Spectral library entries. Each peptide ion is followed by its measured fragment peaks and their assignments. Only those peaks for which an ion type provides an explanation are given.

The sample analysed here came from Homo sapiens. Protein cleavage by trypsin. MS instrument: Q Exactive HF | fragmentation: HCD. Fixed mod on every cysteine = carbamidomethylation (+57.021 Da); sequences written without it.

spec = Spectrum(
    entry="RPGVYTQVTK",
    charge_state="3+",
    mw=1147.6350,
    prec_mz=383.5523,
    mz_array=[84.0444, 84.0808, 101.0709, 101.1072, 129.1023, 130.0864, 136.0758, 147.1129, 155.0806, 157.0965, 173.1283, 201.1239, 230.1130, 230.1504, 248.1603, 254.1604, 265.1184, 311.1829, 329.1827, 347.2306, 410.2519, 458.2615, 475.2911, 545.3161, 573.3141, 576.3383, 656.3478, 721.3924, 739.3942, 784.4040],
    intensity_array=[9.6, 24.2, 8.1, 1.3, 32.6, 13.9, 100.0, 18.2, 1.3, 2.0, 1.6, 2.0, 7.6, 1.9, 11.8, 5.9, 2.2, 21.0, 2.1, 8.0, 28.6, 6.5, 1.3, 5.6, 7.4, 9.1, 1.3, 1.4, 1.7, 1.6],
    label=["imm(Q-NH3)", "imm(K-NH3)", "imm(Q)", "imm(K)", "y1-H2O", "y1-NH3", "imm(Y)", "y1", "internal-PG", "internal-GV", "internal-VT-CO", "internal-VT", "internal-TQ", "y2-H2O", "y2", "b2", "internal-YT", "b3", "internal-TQV", "y3", "b4", "y4-NH3", "y4", "a5", "b5", "y5", "b6-H2O", "y6-H2O", "y6", "b7-H2O"]
)
Estimated confidence: near certain

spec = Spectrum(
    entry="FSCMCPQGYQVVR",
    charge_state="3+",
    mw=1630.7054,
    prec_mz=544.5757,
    mz_array=[120.0807, 133.0430, 136.0757, 158.0926, 175.1191, 207.1136, 226.1179, 228.1341, 235.1071, 248.0683, 257.1602, 274.1860, 283.1414, 292.0764, 349.1492, 373.2539, 377.1264, 379.1120, 395.1375, 452.1093, 465.2481, 473.7658, 484.2882, 501.3131, 526.1812, 664.3825, 686.2056, 721.3983, 832.4320, 849.4528, 929.4791, 946.5104],
    intensity_array=[82.6, 45.0, 95.3, 4.7, 45.1, 12.4, 31.4, 4.9, 17.7, 4.3, 5.1, 11.7, 4.4, 6.8, 6.5, 21.8, 30.0, 5.0, 29.3, 6.2, 10.0, 9.1, 7.1, 36.7, 7.0, 25.5, 12.5, 100.0, 33.3, 19.3, 6.1, 16.9],
    label=["imm(F)", "imm(C(cam))", "imm(Y)", "y1-NH3", "y1", "a2", "internal-PQ", "internal-QV", "b2", "internal-SC", "y2-NH3", "y2", "internal-PQG", "internal-CM", "internal-QGY", "y3", "b3-H2O", "internal-SCM", "b3", "internal-CMC", "y8-NH3++", "y8++", "y4-NH3", "y4", "b4", "y5", "b5", "y6", "y7-NH3", "y7", "y8-NH3", "y8"]
)
Estimated confidence: near certain